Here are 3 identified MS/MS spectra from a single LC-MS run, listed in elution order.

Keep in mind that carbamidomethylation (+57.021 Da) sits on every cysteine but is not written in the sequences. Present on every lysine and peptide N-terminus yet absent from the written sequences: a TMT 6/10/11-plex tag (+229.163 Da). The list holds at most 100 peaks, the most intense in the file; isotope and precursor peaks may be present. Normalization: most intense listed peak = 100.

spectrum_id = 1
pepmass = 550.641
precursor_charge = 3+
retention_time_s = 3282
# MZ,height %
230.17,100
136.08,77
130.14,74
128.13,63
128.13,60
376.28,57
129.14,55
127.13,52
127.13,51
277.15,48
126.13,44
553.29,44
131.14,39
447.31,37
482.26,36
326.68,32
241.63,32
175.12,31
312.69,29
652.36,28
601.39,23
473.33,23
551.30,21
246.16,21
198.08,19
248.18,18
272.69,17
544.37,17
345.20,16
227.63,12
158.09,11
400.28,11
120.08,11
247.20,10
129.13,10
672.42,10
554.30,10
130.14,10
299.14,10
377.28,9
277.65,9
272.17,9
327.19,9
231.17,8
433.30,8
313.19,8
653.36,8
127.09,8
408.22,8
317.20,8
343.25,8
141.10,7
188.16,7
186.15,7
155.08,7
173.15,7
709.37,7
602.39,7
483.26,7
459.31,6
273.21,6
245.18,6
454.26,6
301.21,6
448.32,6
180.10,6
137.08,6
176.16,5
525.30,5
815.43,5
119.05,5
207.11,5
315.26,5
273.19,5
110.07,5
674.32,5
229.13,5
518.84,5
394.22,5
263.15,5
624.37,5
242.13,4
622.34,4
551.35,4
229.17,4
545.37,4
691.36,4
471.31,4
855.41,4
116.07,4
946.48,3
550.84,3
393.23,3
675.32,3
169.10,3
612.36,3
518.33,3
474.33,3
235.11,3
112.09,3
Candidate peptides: {"DHAVYYAGPAK": 0.99}
Modifications: only the fixed ones | Formula: C71[13C]8H118N16[15N]2O20
Assigned peaks: 376.28 y1, 447.31 y2, 544.37 y3, 272.69 y3(2+), 601.39 y4, 672.42 y5, 345.20 b1, 482.26 b2, 241.63 b2(2+), 553.29 b3, 277.15 b3(2+), 652.36 b4, 326.68 b4(2+), 815.43 b5, 408.22 b5(2+), 317.20 a1, 454.26 a2, 525.30 a3, 624.37 a4, 127.09 int(GP-CO), 141.10 int(PA-CO), 155.08 int(GP), 169.10 int(PA), 207.11 int(YA-CO), 235.11 int(YA), 110.07 imm H, 136.08 imm Y, 230.17 whole tag, 126.13 tag reporter, 127.13 tag reporter, 127.13 tag reporter, 128.13 tag reporter, 128.13 tag reporter, 129.13 tag reporter, 129.14 tag reporter, 130.14 tag reporter, 130.14 tag reporter, 131.14 tag reporter, 137.08 imm Y 13C, 231.17 whole tag 13C, 242.13 b2(2+) 13C, 273.19 y3(2+) 13C, 277.65 b3(2+) 13C, 327.19 b4(2+) 13C, 377.28 y1 13C, 448.32 y2 13C, 483.26 b2 13C, 545.37 y3 13C, 554.30 b3 13C, 602.39 y4 13C, 653.36 b4 13C

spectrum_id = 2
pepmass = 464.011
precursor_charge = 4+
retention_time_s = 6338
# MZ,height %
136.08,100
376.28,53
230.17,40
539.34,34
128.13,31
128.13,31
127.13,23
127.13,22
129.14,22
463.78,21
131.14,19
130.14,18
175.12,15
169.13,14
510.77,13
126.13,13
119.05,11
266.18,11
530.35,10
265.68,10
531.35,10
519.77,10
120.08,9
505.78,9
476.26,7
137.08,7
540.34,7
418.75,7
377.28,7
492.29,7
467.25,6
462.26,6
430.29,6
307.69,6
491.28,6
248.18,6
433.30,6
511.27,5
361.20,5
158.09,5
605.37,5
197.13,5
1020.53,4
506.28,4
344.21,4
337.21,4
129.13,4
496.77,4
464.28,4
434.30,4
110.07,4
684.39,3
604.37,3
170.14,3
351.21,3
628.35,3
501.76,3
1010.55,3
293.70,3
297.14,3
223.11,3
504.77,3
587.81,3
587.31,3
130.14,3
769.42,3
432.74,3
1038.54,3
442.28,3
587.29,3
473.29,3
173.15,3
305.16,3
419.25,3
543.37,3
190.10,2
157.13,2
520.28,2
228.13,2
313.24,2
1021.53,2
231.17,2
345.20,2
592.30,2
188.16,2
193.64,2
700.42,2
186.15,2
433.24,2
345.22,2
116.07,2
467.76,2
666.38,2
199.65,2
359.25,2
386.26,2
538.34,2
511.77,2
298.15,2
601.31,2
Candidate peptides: {"RVESYSSYIYK": 0.99}
Modifications: only the fixed ones | Formula: C80[13C]8H135N17[15N]2O24
Assigned peaks: 376.28 y1, 539.34 y2, 193.64 b1(2+), 307.69 b3(2+), 351.21 b4(2+), 432.74 b5(2+), 476.26 b6(2+), 1038.54 b7, 519.77 b7(2+), 601.31 b8(2+), 359.25 y1-NH3, 684.39 b4-NH3, 467.25 b6-H2O(2+), 1020.53 b7-H2O, 510.77 b7-H2O(2+), 592.30 b8-H2O(2+), 1010.55 a7, 136.08 imm Y, 230.17 whole tag, 126.13 tag reporter, 127.13 tag reporter, 127.13 tag reporter, 128.13 tag reporter, 128.13 tag reporter, 129.13 tag reporter, 129.14 tag reporter, 130.14 tag reporter, 130.14 tag reporter, 131.14 tag reporter, 137.08 imm Y 13C, 231.17 whole tag 13C, 377.28 y1 13C, 433.24 b5(2+) 13C, 467.76 b6-H2O(2+) 13C, 511.27 b7-H2O(2+) 13C, 511.77 b7-H2O(2+) 13C2, 520.28 b7(2+) 13C, 540.34 y2 13C, 1021.53 b7-H2O 13C

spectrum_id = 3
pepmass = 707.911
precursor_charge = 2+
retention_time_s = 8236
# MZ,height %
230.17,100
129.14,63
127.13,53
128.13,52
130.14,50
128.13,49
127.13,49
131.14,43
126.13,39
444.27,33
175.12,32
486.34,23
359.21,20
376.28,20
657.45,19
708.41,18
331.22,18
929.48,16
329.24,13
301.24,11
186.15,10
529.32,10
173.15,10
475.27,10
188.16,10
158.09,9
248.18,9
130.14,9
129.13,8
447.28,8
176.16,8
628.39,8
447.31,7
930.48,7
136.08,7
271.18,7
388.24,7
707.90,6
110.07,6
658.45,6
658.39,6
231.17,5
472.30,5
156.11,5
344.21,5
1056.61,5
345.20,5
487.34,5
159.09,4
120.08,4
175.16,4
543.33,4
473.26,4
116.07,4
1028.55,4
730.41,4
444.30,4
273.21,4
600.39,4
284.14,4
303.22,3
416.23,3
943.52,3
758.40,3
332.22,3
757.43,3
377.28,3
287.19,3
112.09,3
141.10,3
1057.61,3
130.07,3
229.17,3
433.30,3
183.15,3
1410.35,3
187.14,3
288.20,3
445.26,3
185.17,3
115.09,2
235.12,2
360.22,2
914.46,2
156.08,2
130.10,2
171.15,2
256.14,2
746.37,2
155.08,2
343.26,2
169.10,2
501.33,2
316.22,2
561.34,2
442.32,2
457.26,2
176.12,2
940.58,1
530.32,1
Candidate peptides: {"ELGVEGDVVLR": 0.99}
Modifications: only the fixed ones | Formula: C59[13C]4H108N15[15N]O20
Assigned peaks: 175.12 y1, 288.20 y2, 486.34 y4, 658.39 y6, 943.52 y9, 1056.61 y10, 359.21 b1, 472.30 b2, 529.32 b3, 628.39 b4, 757.43 b5, 929.48 b7, 1028.55 b8, 158.09 y1-NH3, 271.18 y2-NH3, 331.22 a1, 444.30 a2, 501.33 a3, 600.39 a4, 707.90 precursor(2+), 112.09 imm R-NH3, 230.17 whole tag, 126.13 tag reporter, 127.13 tag reporter, 127.13 tag reporter, 128.13 tag reporter, 128.13 tag reporter, 129.13 tag reporter, 129.14 tag reporter, 130.14 tag reporter, 130.14 tag reporter, 131.14 tag reporter, 176.12 y1 13C, 231.17 whole tag 13C, 332.22 a1 13C, 360.22 b1 13C, 487.34 y4 13C, 530.32 b3 13C, 930.48 b7 13C, 1057.61 y10 13C

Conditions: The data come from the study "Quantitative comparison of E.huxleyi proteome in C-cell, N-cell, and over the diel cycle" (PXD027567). The origin of the sample is Emiliania huxleyi. Cells sonicated in SDS buffer, FASP/on-filter tryptic digest, TMT labelling, C18 desalting; nanoLC (EASY-nLC 1000, C18, 4 h gradient) on Q Exactive HF. The sample was digested using trypsin. MS2 spectra: HCD, acquired on Q Exactive HF.